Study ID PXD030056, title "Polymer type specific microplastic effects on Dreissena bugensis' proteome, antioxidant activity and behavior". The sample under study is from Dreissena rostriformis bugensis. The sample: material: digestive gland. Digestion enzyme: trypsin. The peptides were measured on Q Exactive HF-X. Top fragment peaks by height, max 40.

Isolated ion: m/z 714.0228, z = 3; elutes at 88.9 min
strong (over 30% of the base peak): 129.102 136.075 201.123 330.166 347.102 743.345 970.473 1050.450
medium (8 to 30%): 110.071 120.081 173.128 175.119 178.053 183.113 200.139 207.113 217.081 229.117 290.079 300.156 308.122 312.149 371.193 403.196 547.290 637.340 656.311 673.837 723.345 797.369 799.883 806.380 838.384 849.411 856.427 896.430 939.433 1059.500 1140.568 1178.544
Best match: ISEIVGYSLKPDDSSC[Carbamidomethyl]LTR, very strong
Precursor mass error: -2.4 ppm | Share of listed intensity explained: 43% | Bond coverage: 8 of 18 | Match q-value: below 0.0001 | Neutral mass: 2139.047 Da | Order not fixed by the main ion series: I1-S2, G6-L9, P11-D13, S14-T18
Labelled peaks: 136.075: imm. Y | 173.128: a2+ | 175.119: y1+ | 183.113: b2-H2O+ | 201.123: b2+ | 217.081: int. SE | 308.122: int. GYS | 330.166: b3+ | 723.345: y6+ | 799.883: y14++ | 849.411: y15++ | 970.473: y17++ | 1050.450: y9+ | 1178.544: y10+